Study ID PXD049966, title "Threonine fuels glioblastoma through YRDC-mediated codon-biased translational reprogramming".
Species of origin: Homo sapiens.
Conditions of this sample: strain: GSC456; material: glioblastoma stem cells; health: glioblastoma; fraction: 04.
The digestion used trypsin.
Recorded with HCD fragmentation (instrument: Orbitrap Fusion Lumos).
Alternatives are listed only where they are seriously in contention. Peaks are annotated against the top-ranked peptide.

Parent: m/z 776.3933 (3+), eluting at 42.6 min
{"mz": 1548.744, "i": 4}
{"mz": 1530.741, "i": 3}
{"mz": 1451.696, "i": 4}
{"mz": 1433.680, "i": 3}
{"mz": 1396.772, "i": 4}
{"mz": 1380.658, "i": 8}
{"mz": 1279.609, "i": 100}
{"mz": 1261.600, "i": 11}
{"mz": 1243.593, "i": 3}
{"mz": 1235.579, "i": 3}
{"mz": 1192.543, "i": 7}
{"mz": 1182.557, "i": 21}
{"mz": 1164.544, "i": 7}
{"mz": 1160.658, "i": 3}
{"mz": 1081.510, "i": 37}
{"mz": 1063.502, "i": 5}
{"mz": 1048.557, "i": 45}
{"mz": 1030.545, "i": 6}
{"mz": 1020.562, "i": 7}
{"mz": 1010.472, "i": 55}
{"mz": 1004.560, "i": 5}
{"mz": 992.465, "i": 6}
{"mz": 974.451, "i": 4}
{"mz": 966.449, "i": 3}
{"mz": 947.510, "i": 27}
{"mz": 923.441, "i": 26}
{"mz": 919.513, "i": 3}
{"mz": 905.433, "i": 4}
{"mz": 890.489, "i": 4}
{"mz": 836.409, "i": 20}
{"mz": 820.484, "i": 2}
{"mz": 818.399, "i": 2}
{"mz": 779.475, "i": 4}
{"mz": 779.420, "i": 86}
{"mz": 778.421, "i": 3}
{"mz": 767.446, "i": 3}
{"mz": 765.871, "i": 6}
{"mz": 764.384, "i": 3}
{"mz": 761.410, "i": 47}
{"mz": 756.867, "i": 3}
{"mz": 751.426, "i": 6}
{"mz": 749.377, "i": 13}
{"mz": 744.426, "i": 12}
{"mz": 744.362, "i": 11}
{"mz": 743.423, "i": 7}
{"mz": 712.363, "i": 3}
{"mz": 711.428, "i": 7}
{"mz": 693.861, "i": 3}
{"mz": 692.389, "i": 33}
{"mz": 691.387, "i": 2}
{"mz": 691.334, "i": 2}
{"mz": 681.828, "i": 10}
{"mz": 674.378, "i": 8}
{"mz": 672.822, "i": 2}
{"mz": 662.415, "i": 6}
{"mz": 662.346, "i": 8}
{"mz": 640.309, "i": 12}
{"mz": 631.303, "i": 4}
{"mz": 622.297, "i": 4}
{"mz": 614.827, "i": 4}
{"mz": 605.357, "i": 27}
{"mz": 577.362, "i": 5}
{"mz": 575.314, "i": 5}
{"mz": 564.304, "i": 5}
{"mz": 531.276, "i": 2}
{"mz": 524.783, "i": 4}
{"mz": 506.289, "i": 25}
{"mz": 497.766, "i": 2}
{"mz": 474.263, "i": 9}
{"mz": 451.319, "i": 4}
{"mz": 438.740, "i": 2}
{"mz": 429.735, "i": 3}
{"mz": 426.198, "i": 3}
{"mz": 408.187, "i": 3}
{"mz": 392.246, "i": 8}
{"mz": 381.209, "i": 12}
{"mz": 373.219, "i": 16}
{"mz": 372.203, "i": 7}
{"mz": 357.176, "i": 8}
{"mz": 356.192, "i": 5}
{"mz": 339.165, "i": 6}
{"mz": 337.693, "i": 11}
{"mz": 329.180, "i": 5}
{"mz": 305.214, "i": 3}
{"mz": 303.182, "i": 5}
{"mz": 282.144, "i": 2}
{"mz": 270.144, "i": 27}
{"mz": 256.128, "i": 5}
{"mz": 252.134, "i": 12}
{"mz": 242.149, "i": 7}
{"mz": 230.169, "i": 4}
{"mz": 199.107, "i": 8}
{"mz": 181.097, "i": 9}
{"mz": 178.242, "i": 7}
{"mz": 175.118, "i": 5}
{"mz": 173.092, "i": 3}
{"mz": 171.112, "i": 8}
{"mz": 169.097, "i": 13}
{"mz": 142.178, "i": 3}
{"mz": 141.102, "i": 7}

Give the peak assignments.
175.118: y1 +R
373.219: y3 +PT
474.263: y4 +T
575.314: y5 +T
662.346: y6 +S
749.377: y7 +S
836.409: y8 +S
923.441: y9 +S
1010.472: y10 +S
1081.510: y11 +A
1182.557: y12 +T
1279.609: y13 +P
640.309: y13++
1380.658: y14 +T
1451.696: y15 +A
1548.744: y16 +P
818.399: y17++ +S
392.246: b1 +[+304.2071]-S
506.289: b2 +N
605.357: b3 +V
692.389: b4 +S
779.420: b5 +S
947.510: b7 +PA
1048.557: b8 +T
356.192: y3-NH3
905.433: y9-H2O
992.465: y10-H2O
1063.502: y11-H2O
1164.544: y12-H2O
1261.600: y13-H2O
631.303: y13-H2O++
681.828: y14-H2O++
1433.680: y15-H2O
1530.741: y16-H2O
765.871: y16-H2O++
674.378: b4-H2O
761.410: b5-H2O
1030.545: b8-H2O
577.362: a3
751.426: a5
919.513: a7
1020.562: a8
141.102: internal-PA-CO
169.097: internal-PA
171.112: internal-TP-CO
173.092: internal-AT
181.097: internal-TP-H2O
199.107: internal-TP
252.134: internal-PAT-H2O
256.128: internal-SPA
270.144: internal-PAT
357.176: internal-SPAT
305.214: tag ion

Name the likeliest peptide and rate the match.
[+304.2071]-SNVSSPATPTASSSSSTTPTR
Chance of being right: 99%

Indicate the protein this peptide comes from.
TP53-binding protein 1 (TP53BP1, Q12888), residues 1631 to 1651.

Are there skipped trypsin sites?
Count: 0.